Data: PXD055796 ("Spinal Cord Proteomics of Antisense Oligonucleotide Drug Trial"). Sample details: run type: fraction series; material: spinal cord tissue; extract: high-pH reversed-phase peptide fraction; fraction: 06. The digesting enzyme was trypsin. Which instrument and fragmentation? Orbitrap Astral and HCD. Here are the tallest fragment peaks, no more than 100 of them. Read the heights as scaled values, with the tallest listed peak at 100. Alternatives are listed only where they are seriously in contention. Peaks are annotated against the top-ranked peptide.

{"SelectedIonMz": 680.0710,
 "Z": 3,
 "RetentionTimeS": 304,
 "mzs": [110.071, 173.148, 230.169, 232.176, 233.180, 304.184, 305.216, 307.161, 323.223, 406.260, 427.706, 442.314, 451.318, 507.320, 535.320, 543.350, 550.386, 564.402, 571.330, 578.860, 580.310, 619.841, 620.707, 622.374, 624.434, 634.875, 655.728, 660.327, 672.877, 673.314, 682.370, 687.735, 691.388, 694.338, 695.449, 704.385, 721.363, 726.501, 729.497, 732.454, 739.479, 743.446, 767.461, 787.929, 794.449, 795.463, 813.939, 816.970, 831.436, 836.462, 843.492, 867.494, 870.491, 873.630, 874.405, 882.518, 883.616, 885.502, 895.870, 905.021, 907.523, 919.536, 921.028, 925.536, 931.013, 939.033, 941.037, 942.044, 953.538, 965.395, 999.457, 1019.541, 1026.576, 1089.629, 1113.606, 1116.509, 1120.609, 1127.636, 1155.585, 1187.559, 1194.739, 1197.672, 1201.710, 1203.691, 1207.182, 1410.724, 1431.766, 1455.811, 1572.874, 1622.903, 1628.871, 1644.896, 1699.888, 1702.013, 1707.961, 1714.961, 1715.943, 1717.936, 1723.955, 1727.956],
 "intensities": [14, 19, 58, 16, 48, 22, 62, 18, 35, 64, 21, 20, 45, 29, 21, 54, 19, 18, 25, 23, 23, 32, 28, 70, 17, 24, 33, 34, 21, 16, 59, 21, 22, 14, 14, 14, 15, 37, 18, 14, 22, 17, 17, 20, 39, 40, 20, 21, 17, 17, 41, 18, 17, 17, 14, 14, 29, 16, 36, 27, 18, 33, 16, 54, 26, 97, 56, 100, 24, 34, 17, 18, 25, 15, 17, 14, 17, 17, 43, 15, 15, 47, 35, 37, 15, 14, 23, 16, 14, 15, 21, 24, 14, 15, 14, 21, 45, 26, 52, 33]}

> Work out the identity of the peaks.
451.318 y1, 883.616 y2, 442.314 y2 2+, 543.350 y4 2+, 578.860 y5 2+, 622.374 y6 2+, 743.446 y8 2+, 816.970 y9 2+, 406.260 b1, 682.370 b3, 795.463 b4, 953.538 b6, 1155.585 b8, 794.449 b9 2+, 535.320 b2-H2O, 767.461 a4, 305.216 tag ion

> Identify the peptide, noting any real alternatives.
[+304.2071]-TFEISASDK[+304.2071]K[+304.2071], probability 0.99